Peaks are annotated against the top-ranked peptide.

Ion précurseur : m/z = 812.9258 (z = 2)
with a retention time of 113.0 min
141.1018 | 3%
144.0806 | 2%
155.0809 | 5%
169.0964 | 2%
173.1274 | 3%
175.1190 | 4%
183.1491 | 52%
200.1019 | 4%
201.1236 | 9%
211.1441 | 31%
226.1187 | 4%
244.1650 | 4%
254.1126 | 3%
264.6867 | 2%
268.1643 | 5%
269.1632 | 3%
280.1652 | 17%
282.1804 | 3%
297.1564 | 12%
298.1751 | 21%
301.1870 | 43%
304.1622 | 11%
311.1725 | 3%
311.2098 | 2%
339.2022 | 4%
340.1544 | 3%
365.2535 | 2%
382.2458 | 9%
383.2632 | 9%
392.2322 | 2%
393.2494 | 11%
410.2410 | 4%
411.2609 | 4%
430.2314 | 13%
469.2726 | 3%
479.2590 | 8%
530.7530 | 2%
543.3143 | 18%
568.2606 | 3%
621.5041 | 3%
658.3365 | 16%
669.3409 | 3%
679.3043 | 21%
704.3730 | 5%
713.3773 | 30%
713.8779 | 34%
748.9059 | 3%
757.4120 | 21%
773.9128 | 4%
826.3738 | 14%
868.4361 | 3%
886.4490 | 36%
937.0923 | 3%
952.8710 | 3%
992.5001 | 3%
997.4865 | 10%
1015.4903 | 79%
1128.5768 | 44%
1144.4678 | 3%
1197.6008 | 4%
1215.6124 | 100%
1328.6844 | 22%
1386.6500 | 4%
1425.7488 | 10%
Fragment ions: AP-CO internal at 141.1018; GP internal at 155.0809; AP internal at 169.0964; LS-CO internal at 173.1274; PL-CO internal at 183.1491; b3 at 200.1019; LS internal at 201.1236; PL internal at 211.1441; GAP internal at 226.1187; y2 at 244.1650; a4 at 269.1632; PLS-H2O internal at 280.1652; APL internal at 282.1804; b4 at 297.1564; PLS internal at 298.1751; y3 at 301.1870; GAPL internal at 339.2022; a5 at 382.2458; b5-H2O at 392.2322; b5 at 410.2410; PLSI internal at 411.2609; y4 at 430.2314; b6-H2O at 479.2590; y5 at 543.3143; y6 at 658.3365; PLSIEE internal at 669.3409; y13-H2O 2+ at 704.3730; y13 2+ at 713.3773; y13 2+ isotope at 713.8779; y14 2+ at 748.9059; y7 at 757.4120; b9 at 868.4361; y8 at 886.4490; y9-H2O at 997.4865; y9 at 1015.4903; y10 at 1128.5768; y11-H2O at 1197.6008; y11 at 1215.6124; y12 at 1328.6844; y13 at 1425.7488
Likeliest peptide: AGAPLSIEEVDLEGPK 99%
Monoisotopic mass: 1623.8356 Da | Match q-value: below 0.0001

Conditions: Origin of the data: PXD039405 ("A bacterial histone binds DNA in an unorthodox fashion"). Sample details: organism: Bdellovibrio bacteriovorus; material: cells; extract: whole cell extract; method: Q Exactive, HCD, 120 min gradient. Proteins were cut into peptides with trypsin. Fragment ions were generated by HCD.